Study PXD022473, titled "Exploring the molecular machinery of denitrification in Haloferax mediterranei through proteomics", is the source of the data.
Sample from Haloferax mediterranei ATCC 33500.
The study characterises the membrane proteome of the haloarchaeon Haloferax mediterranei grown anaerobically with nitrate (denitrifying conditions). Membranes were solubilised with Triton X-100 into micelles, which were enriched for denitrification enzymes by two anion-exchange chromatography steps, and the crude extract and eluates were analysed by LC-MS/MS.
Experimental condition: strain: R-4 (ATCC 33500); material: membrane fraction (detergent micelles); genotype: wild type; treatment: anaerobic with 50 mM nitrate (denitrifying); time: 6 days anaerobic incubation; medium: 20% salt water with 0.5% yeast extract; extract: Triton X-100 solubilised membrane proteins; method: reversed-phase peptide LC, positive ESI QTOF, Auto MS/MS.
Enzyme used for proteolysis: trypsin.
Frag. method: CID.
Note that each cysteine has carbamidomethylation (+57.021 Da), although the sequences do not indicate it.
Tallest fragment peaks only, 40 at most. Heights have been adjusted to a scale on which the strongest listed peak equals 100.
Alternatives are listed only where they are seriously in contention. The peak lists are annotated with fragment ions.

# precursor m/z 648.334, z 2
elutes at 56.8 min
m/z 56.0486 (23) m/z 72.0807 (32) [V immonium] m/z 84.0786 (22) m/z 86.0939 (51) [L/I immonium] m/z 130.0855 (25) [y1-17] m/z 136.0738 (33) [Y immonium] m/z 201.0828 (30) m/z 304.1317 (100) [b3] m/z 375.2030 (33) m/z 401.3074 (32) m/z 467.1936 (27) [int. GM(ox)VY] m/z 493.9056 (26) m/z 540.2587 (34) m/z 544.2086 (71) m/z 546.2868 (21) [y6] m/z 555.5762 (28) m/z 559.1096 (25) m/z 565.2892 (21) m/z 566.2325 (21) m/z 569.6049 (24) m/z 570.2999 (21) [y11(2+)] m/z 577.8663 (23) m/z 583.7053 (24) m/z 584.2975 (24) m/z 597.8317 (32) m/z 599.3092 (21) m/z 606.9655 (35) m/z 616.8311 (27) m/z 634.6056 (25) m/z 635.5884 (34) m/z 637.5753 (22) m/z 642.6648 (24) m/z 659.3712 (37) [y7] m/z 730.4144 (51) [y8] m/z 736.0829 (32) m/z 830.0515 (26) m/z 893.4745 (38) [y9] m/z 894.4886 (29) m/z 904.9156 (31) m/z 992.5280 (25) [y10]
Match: VGM(ox)VYALGGLGDK
P(correct): 90%
Formula: C57H94N14O18S
Intensity explained: 37%
Cleavages seen: 6 of 12
Organism: Haloferax mediterranei
Cleavage: one end was not made by the enzyme